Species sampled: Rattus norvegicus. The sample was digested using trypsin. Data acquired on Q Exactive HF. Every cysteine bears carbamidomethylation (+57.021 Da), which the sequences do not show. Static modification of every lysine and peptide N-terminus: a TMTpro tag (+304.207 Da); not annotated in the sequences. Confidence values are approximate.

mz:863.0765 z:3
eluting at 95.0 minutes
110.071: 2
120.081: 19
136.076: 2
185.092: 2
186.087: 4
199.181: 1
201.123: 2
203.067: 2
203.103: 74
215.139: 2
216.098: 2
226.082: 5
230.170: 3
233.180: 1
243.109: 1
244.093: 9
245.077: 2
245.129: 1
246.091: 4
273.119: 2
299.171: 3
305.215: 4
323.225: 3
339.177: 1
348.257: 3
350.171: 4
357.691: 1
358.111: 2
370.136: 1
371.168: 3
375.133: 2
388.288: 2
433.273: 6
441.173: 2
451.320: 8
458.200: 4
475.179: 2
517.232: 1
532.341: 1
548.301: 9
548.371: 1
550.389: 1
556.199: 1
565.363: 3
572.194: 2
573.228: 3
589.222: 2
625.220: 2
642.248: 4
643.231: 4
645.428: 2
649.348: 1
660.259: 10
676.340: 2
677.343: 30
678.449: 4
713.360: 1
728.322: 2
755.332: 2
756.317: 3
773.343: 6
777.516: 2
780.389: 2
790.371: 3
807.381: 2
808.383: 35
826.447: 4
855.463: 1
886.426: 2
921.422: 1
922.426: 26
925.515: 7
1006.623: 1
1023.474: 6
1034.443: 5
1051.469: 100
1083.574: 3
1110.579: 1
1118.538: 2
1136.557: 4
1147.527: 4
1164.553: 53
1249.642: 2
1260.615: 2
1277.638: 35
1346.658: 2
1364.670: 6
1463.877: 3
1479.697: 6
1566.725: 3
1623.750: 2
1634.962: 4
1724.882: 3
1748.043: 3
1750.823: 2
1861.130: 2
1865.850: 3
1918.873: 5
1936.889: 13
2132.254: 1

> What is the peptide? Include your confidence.
QN(deam)EMNELISDSGQNAITSFPS
ID confidence: 0.99
Competing matches: nothing close

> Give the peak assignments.
120.081	immonium F
185.092	y2-H2O
186.087	internal GQ
201.123	internal IS
203.067	internal SD
203.103	y2
215.139	internal IT
216.098	internal NE-CO
226.082	internal NE-H2O
243.109	internal QN
244.093	internal NE
245.077	internal N(deam)E
245.129	internal FP
246.091	internal MN
273.119	internal SGQ
299.171	internal NAI
305.215	cleaved tag
350.171	y3
371.168	internal GQNA
375.133	internal EMN
433.273	b1
548.301	b2
649.348	a3
677.343	b3
780.389	a4
790.371	b4-H2O
808.383	b4
922.426	b5
1023.474	a6
1034.443	b6-NH3
1051.469	b6
1136.557	a7
1147.527	b7-NH3
1164.553	b7
1249.642	a8
1260.615	b8-NH3
1277.638	b8
1346.658	b9-H2O
1364.670	b9
1479.697	b10
1566.725	b11
1623.750	b12
1865.850	b14
1918.873	b15-H2O
1936.889	b15

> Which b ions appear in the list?
b1, b2, b3, b4, b5, b6, b7, b8, b9, b10, b11, b12, b14 and b15.

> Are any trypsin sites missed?
None.

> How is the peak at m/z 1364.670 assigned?
Peak at m/z 1364.670, assigned b9: the first 9 residues (QNEMNELIS), charge 1+.

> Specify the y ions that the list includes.
y2 and y3.